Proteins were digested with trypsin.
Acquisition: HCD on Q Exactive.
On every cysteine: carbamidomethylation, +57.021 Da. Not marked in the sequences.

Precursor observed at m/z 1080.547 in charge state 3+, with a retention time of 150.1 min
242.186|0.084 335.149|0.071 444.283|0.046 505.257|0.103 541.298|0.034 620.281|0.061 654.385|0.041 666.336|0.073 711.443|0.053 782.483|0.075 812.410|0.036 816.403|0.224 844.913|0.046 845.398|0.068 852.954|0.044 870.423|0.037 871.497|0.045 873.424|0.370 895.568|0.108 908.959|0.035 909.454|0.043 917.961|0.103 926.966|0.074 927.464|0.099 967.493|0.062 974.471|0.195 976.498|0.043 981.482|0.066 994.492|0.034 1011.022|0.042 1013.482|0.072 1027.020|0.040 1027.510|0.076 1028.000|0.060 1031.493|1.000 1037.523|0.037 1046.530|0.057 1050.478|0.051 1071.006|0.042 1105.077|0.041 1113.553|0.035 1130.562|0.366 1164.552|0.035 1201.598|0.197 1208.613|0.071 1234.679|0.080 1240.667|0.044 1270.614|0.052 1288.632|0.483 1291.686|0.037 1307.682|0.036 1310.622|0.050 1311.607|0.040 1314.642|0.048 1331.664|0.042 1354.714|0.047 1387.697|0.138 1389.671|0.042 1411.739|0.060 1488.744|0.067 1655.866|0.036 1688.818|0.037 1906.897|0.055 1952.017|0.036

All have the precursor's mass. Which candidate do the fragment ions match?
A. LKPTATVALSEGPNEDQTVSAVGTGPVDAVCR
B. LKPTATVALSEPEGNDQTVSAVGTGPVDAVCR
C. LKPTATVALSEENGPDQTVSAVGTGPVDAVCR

Answer: C
Matched b and y ions stand at 22 for A, 22 for B and 24 for C.

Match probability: 0.99
Ions assigned:
242.186,b2
335.149,y2
505.257,y4
541.298,int(PTATVA)
620.281,y5
711.443,b7
782.483,b8
812.410,b16^2
816.403,y7
873.424,y8
895.568,b9
917.961,b18-H2O^2
926.966,b18^2
927.464,b18^2 isotope
967.493,b19-H2O^2
974.471,y9
976.498,b19^2
1013.482,y10-H2O
1031.493,y10
1046.530,b21-H2O^2
1105.077,b22^2
1130.562,y11
1201.598,y12
1240.667,b12
1270.614,y13-H2O
1288.632,y13
1314.642,y26^2
1354.714,b13
1387.697,y14
1411.739,b14
1488.744,y15